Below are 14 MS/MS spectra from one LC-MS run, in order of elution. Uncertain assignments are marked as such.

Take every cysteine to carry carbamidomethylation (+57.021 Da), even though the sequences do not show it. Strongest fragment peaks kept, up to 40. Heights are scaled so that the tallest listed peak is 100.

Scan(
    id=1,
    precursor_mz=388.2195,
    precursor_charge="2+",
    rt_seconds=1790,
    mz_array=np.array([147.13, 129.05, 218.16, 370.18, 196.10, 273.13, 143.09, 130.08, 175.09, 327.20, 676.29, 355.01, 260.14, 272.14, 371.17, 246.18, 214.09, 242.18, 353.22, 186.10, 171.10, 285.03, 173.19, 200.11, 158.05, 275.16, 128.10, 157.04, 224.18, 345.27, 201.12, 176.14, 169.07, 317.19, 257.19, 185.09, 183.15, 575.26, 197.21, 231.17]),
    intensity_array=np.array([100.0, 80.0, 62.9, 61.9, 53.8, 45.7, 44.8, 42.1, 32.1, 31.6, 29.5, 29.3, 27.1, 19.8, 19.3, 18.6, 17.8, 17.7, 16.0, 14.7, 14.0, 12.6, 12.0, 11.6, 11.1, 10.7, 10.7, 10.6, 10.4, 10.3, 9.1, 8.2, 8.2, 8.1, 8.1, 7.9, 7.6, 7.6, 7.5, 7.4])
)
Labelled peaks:
| m/z | ion |
|---|---|
| 175.09 | b2 |
| 246.18 | b3 |
| 317.19 | b4 |
| 129.05 | y1-H2O |
| 200.11 | y2-H2O |
| 157.04 | b2-H2O |
| 147.13 | y1 or a2 |
| 218.16 | y2 or a3 |
Assignment: SSAAQLAK
Confidence in the match: fair
Could also be: AEKQTAK (speculative)
Measured neutral mass: 774.424 Da

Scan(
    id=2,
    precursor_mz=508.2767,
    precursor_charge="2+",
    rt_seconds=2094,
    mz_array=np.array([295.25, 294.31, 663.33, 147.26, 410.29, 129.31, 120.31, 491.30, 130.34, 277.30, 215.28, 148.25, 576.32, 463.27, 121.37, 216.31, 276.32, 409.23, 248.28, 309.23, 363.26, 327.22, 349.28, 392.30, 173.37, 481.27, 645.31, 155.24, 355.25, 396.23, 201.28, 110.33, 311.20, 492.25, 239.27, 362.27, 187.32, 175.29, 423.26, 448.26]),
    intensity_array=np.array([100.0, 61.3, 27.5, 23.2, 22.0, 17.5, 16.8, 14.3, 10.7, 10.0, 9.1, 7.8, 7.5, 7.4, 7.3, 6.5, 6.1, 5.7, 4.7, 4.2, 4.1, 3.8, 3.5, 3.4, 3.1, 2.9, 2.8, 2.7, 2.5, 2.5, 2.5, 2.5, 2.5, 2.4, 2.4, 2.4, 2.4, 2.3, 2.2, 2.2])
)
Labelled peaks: nothing assigned
Assignment: not identified
Measured neutral mass: 1014.539 Da

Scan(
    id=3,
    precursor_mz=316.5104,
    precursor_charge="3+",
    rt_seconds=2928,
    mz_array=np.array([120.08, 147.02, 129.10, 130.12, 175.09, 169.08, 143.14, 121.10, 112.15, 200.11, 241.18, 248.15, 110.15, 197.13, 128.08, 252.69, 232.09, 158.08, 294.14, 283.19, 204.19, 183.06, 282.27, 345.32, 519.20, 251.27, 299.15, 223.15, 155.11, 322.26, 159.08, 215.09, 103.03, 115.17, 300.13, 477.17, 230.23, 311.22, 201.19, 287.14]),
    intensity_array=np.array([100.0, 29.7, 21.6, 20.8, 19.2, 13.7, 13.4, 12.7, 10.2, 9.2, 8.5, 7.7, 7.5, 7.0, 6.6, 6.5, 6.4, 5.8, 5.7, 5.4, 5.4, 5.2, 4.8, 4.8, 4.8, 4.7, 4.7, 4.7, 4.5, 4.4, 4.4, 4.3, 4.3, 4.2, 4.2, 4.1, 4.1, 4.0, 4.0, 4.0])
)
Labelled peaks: nothing assigned
Assignment: no confident match
Measured neutral mass: 946.509 Da

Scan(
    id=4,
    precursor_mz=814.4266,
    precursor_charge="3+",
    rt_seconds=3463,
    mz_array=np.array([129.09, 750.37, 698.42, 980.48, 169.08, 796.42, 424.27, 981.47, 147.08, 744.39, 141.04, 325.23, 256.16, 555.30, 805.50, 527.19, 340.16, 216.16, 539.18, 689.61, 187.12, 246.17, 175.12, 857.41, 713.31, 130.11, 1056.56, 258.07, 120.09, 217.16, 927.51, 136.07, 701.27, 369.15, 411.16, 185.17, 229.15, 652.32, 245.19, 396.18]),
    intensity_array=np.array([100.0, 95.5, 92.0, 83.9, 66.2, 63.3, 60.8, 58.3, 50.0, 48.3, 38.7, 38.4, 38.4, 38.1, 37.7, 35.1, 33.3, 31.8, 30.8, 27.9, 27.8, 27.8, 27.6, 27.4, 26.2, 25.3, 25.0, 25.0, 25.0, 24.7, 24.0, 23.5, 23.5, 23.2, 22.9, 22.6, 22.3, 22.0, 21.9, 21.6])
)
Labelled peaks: nothing assigned
Assignment: unknown
Measured neutral mass: 2440.258 Da

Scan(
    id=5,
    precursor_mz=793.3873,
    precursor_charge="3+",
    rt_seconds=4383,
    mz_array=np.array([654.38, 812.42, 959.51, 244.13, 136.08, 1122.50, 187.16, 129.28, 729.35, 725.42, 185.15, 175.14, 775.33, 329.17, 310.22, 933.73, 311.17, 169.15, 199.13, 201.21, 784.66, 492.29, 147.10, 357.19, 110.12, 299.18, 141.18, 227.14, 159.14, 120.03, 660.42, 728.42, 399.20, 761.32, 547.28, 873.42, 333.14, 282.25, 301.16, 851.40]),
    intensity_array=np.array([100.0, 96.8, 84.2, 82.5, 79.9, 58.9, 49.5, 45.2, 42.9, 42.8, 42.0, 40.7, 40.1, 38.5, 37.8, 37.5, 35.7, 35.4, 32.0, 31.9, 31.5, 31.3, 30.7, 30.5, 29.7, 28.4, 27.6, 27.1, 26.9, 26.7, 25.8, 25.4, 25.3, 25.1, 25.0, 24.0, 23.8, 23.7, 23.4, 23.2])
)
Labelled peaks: nothing assigned
Assignment: unidentified
Measured neutral mass: 2377.140 Da

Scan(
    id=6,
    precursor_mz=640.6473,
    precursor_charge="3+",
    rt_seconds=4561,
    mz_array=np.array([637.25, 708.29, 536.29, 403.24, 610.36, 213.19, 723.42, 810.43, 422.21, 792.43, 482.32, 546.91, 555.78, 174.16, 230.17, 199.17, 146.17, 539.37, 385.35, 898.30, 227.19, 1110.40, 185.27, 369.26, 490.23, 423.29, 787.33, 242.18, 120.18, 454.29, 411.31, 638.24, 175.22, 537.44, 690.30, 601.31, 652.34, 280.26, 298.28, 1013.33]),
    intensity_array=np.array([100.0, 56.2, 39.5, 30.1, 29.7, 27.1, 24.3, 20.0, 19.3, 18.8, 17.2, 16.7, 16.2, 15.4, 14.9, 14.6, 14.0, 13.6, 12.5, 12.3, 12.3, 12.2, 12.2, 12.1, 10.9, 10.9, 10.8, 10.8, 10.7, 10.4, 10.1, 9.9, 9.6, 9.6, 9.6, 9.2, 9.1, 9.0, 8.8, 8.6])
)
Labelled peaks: nothing assigned
Assignment: no confident match
Measured neutral mass: 1918.920 Da

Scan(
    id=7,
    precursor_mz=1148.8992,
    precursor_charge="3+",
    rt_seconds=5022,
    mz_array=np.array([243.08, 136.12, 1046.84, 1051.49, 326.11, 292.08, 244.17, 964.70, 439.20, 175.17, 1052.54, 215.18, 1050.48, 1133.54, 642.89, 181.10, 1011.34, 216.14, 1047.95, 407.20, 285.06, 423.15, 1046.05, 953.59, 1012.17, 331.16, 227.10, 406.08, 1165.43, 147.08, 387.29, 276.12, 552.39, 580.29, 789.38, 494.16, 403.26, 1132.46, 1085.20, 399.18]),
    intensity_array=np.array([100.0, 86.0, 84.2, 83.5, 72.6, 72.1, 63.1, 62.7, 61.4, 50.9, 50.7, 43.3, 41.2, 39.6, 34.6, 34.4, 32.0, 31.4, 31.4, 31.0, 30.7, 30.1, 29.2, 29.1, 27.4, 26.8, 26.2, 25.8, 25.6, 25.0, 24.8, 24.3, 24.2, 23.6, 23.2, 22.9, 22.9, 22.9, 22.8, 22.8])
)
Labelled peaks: nothing assigned
Assignment: no reliable match
Measured neutral mass: 3443.676 Da

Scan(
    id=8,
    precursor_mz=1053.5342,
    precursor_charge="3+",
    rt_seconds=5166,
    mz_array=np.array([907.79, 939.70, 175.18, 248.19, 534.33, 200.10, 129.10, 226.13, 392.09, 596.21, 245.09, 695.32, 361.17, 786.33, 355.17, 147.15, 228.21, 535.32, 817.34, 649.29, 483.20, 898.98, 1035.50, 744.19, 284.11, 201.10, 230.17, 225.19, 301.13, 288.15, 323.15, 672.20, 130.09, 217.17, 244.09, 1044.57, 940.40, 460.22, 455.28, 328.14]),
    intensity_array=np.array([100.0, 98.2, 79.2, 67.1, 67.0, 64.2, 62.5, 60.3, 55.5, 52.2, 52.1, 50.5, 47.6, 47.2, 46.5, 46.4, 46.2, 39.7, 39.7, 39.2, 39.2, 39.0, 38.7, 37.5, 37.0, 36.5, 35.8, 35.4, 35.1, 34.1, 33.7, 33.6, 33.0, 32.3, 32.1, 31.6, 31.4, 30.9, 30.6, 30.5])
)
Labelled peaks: nothing assigned
Assignment: not identified
Measured neutral mass: 3157.581 Da

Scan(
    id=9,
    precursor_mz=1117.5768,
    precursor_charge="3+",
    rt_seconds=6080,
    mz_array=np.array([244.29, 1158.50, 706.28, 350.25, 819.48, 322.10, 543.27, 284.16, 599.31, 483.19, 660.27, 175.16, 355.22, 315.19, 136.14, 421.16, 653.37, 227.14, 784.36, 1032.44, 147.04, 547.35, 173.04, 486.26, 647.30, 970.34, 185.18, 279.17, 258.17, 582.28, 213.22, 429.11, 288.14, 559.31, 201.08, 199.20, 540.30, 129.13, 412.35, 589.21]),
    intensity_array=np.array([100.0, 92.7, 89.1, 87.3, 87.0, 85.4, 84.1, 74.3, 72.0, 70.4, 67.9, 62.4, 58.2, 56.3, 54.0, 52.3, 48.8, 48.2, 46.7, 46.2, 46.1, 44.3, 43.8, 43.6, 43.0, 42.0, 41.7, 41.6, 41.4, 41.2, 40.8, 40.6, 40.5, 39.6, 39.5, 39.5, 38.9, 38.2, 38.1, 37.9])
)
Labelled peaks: nothing assigned
Assignment: no peptide assigned
Measured neutral mass: 3349.709 Da

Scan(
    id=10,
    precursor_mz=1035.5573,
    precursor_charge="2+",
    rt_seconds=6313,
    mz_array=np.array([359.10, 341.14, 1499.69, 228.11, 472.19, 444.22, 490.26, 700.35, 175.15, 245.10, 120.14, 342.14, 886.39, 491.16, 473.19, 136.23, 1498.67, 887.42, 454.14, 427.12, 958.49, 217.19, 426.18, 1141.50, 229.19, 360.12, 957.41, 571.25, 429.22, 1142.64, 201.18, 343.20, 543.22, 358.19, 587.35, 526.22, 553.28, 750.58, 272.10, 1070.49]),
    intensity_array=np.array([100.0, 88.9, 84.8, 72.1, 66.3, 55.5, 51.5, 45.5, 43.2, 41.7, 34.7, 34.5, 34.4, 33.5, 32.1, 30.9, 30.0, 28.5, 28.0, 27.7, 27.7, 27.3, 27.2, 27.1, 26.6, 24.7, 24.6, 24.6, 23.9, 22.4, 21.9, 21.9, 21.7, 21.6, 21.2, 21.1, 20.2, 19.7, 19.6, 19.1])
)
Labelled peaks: nothing assigned
Assignment: no reliable match
Measured neutral mass: 2069.100 Da

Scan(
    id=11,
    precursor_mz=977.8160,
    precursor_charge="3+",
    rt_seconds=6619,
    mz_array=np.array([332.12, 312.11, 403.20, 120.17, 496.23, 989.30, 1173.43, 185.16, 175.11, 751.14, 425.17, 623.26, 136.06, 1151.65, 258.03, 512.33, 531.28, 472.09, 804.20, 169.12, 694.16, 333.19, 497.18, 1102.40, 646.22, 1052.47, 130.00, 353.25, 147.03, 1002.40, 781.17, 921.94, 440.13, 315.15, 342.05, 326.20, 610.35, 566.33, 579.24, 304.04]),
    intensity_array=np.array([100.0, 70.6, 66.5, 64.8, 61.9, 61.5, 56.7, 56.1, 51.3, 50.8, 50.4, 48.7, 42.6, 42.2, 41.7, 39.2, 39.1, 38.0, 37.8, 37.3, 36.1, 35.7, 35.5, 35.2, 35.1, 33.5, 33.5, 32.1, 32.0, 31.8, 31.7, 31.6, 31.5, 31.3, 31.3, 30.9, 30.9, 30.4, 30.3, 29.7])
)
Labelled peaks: nothing assigned
Assignment: none found
Measured neutral mass: 2930.426 Da

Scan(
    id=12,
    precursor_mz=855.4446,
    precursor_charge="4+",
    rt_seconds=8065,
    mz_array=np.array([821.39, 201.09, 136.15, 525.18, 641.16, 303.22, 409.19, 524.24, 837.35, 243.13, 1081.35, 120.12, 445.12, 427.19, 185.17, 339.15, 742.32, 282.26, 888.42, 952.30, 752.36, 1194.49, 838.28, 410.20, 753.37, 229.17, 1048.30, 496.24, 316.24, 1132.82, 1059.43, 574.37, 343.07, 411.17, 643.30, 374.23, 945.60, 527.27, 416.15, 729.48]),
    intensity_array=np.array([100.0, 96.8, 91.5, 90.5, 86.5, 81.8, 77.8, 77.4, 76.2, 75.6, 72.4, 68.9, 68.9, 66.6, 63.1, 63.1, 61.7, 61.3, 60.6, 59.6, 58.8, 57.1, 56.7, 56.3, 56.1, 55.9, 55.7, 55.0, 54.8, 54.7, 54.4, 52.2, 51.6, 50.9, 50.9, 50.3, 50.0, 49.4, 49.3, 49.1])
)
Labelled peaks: nothing assigned
Assignment: no confident match
Measured neutral mass: 3417.749 Da

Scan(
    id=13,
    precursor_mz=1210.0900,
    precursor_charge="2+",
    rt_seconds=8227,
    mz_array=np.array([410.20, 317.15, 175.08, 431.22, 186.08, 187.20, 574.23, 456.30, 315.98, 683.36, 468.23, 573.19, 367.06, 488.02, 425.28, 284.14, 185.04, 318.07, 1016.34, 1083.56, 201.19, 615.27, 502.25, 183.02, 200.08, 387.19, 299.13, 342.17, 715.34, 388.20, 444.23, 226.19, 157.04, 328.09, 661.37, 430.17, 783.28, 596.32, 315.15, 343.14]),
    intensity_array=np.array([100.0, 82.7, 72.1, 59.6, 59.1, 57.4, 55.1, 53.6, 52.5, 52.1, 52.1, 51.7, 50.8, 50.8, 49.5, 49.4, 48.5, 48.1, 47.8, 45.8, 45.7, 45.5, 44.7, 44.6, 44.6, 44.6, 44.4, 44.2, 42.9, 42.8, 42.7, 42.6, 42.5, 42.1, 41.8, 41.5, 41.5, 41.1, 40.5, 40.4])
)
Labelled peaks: nothing assigned
Assignment: none found
Measured neutral mass: 2418.165 Da

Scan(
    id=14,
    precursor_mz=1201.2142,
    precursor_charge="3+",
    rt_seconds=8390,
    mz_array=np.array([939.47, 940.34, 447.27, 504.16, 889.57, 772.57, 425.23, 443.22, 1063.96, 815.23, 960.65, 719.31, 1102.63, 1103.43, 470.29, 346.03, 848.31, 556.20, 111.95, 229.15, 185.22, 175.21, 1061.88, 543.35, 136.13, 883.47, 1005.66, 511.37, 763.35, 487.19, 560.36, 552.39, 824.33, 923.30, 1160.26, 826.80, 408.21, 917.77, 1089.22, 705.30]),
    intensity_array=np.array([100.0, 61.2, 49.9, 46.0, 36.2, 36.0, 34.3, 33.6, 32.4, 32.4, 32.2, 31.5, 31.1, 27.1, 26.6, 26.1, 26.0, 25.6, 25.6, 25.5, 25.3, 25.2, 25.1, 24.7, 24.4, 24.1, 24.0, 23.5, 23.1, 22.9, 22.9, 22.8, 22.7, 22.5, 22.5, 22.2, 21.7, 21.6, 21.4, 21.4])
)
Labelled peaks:
| m/z | ion |
|---|---|
| 939.47 | y8 |
| 470.29 | y8^2 |
| 185.22 | b2 |
| 883.47 | y17-H2O^2 |
| 136.13 | imm(Y) |
| 940.34 | y8 M+1 |
Assignment: LAFMTDNGAMTIDYCNGEDASASQVSYSVLRSK
Confidence in the match: tentative
Measured neutral mass: 3600.621 Da

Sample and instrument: The material is from Salmonella phage SPN3US. Recorded for this sample: material: cells; medium: M9CA medium with glucose. The protein sample was treated with trypsin for digestion. The instrument used was Orbitrap Fusion Lumos. Fragment m/z values are accurate only to about 0.5.